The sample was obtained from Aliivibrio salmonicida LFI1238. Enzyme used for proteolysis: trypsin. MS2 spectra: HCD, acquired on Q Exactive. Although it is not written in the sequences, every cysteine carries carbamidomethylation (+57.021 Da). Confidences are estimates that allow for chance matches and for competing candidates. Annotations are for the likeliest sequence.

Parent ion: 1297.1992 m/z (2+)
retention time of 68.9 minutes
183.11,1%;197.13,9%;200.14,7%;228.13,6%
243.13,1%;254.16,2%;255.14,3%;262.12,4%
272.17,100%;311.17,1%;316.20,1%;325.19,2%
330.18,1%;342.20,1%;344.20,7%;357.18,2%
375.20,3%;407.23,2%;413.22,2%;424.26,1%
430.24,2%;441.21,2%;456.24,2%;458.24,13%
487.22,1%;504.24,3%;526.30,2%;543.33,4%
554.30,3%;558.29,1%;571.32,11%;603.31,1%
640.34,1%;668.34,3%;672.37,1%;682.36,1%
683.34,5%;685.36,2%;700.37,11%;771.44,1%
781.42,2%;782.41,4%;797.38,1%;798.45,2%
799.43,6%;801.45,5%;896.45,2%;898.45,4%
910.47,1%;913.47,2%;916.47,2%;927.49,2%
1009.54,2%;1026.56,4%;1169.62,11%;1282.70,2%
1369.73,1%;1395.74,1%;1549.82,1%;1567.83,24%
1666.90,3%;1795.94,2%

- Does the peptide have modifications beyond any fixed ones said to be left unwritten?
  Negative.

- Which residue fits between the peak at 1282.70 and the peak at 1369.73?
  The interval measures 87.03 and matches serine (S), residue mass 87.03.

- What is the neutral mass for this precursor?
  Result 2592.384 Da; calc: (m/z − 1.00728) × 2.

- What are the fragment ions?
  y2 +PR: 272.17
y7: 801.45
y8 +D: 916.47
y11 +PGV: 1169.62
y12 +L: 1282.70
y13 +S: 1369.73
y15 +PT: 1567.83
y16 +V: 1666.90
y17 +E: 1795.94
b2 +NI: 228.13
b3 +P: 325.19
b4 +V: 424.26
b5 +F: 571.32
b6 +N: 685.36
b7 +L: 798.45
b8 +E: 927.49
b9 +V: 1026.56
y2-H2O: 254.16
y2-NH3: 255.14
y15-H2O: 1549.82
b4-NH3: 407.23
b5-NH3: 554.30
b6-NH3: 668.34
b7-NH3: 781.42
b8-NH3: 910.47
b9-NH3: 1009.54
a2: 200.14
a5: 543.33
PV internal: 197.13
LE internal: 243.13
FN internal: 262.12
LEV internal: 342.20
PVF internal: 344.20
NLE internal: 357.18
FNL internal: 375.20
NLEV internal: 456.24
PVFN internal: 458.24
FNLE internal: 504.24
PVFNLE internal: 700.37

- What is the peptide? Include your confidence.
  NIPVFNLEVPTSLPGVDTSILDPR - very strong, 99%